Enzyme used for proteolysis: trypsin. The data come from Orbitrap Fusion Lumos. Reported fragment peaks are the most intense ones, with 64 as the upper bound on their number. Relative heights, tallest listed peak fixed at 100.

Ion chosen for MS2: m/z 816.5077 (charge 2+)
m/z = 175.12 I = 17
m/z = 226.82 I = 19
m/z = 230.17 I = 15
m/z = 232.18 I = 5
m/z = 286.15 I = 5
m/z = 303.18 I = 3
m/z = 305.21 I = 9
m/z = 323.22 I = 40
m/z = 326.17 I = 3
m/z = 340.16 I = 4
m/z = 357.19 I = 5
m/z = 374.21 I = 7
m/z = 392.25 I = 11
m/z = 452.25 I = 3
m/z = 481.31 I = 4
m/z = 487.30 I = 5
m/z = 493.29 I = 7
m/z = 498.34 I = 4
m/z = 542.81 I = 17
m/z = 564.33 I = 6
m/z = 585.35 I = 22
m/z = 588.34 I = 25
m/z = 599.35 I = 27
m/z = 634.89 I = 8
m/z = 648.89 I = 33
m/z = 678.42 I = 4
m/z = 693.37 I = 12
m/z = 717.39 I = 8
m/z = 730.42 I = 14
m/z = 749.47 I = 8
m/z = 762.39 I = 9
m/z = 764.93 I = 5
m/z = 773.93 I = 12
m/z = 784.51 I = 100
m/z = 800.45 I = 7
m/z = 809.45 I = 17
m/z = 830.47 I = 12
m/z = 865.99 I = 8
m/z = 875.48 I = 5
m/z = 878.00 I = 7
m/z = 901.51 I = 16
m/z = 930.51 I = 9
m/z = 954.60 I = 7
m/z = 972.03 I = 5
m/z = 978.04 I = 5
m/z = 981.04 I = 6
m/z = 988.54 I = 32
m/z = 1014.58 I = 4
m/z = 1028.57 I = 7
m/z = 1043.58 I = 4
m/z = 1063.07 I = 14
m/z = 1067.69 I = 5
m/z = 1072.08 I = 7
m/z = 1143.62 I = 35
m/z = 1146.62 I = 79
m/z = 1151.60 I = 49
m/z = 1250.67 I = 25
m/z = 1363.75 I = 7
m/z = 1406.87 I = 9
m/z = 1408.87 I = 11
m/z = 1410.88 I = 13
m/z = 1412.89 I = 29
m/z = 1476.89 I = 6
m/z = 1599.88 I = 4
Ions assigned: 175.12 -> y1; 498.34 -> y4; 954.60 -> y8; 1067.69 -> y9; 452.25 -> b1; 678.42 -> b3; 481.31 -> y4-17; 784.51 -> precursor-64^2; 305.21 -> whole tag
Candidate: [+304.2071]-M[+15.9949]LIIETLPLLR
Estimated probability: 90%
Monoisotopic mass: 1631.0016 Da | Mass error: -0.5 ppm | Intensity explained: 17% | Backbone bonds with an ion: 5 of 10 | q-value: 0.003 | Stretches of unproven order: I4-L7, P8-L10